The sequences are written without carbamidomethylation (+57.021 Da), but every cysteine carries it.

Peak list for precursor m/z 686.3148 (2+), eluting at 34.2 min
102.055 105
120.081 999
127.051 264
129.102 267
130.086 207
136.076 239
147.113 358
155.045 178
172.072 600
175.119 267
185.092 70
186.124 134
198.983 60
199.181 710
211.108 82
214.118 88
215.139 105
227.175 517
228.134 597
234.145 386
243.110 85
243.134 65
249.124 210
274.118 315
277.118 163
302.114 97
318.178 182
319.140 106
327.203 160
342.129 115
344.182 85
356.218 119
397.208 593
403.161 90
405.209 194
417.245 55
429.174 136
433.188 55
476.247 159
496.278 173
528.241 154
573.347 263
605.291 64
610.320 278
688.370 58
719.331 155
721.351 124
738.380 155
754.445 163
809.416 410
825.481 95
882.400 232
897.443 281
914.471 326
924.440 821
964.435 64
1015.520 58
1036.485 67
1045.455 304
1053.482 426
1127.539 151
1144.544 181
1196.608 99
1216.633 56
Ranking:
1. GNFEDAQNVYSK: 99%
Mods: none | Formula: C59H86N16O22 | Mass error: +3.5 ppm | Bonds covered: 10 of 11 | Precursor neutral mass: 1370.615 Da | Order not fixed by the main ion series: G1-N2
Fragment matches: imm(E) = 102.06, imm(F) = 120.08, y1-18 = 129.10, y1-17 = 130.09, imm(Y) = 136.08, y1 = 147.11, b2-17 = 155.05, b2 = 172.07, int(NV-28) = 186.12, int(NV) = 214.12, y2 = 234.15, int(QN) = 243.11, int(FE-28) = 249.12, int(FE) = 277.12, b3-17 = 302.11, b3 = 319.14, y3 = 397.21, y7^2 = 405.21, int(DAQN) = 429.17, y4 = 496.28, y5 = 610.32, y6-17 = 721.35, y6 = 738.38, y7 = 809.42, y8 = 924.44, y9 = 1053.48

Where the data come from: The sample analysed here came from Schistosoma mansoni. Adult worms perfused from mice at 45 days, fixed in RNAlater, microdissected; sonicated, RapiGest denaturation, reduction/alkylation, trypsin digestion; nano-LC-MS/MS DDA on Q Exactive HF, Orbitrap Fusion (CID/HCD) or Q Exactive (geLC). Sample details: material: esophageal fragment; time: adult, 45 days after mouse infection. Digest: trypsin.